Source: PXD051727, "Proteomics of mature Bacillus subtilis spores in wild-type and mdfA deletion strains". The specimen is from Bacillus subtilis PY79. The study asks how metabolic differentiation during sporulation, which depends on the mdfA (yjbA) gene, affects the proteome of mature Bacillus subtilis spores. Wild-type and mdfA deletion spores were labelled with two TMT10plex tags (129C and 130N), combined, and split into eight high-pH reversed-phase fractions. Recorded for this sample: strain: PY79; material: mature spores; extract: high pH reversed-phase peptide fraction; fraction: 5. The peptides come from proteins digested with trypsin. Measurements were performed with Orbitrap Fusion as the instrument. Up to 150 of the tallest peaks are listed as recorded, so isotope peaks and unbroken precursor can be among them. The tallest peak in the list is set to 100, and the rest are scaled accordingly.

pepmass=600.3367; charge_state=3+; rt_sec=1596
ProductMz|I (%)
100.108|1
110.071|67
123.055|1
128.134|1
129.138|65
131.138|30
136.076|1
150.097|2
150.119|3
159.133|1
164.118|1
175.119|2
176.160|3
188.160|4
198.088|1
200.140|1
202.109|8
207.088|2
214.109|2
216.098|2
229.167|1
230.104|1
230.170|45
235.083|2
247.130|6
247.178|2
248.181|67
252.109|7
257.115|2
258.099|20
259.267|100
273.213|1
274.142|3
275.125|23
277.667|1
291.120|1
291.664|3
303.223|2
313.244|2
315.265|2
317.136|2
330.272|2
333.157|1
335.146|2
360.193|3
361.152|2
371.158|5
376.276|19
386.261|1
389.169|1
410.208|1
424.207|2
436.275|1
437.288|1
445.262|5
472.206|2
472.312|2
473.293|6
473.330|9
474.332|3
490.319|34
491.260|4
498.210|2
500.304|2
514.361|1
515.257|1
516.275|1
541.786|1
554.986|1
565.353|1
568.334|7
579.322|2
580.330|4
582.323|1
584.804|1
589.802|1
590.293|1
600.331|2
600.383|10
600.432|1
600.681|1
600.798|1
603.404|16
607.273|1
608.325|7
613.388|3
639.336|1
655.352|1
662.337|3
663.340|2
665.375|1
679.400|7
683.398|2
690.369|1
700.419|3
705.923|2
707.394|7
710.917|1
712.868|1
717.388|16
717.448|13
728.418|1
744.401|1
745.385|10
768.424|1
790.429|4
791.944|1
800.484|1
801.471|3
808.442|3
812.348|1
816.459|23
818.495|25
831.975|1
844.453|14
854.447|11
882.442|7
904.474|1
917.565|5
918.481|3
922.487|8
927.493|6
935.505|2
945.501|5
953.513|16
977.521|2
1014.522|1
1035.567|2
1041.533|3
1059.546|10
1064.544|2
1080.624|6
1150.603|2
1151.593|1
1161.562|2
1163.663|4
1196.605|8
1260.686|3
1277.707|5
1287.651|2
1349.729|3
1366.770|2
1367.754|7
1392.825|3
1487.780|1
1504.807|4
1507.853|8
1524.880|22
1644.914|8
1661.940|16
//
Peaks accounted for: y1 +K[TMT6plex] (376.276); y2 +N (490.319); y3 +L (603.404); y4 +N (717.448); y5 +T (818.495); y6 +V (917.565); y7 +Y (1080.624); b4^2+ (360.193); b5 +Y (882.442); b6^2+ +V (491.260); b7^2+ +T (541.786); b8 +N (1196.605); b9^2+ +L (655.352); y2-18 (472.312); y2-17 (473.293); y4-17 (700.419); y5-18 (800.484); y5-17 (801.471); y8-18 (1163.663); y9-18 (1277.707); b7-18 (1064.544); b8-18^2+ (589.802); b8-17^2+ (590.293); a5 (854.447); immonium H (110.071); immonium Y (136.076); whole tag (230.170); reporter ion (128.134); reporter ion (129.138); reporter ion (131.138)
Ranked matches: {"[TMT6plex]-HHNTYVTNLNK[TMT6plex]": "99%"}
PTMs: a TMT 6/10/11-plex tag on the N-terminus and a TMT 6/10/11-plex tag on K11
Chemical formula: C74[13C]8H129N21[15N]2O22
Theoretical neutral mass: 1797.9892 Da
Intensity explained: 39%
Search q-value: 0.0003
Protein: Superoxide dismutase [Mn] (sodA, P54375)
Residues: 31-41
Species: Bacillus subtilis
Neutral mass: 1797.988 Da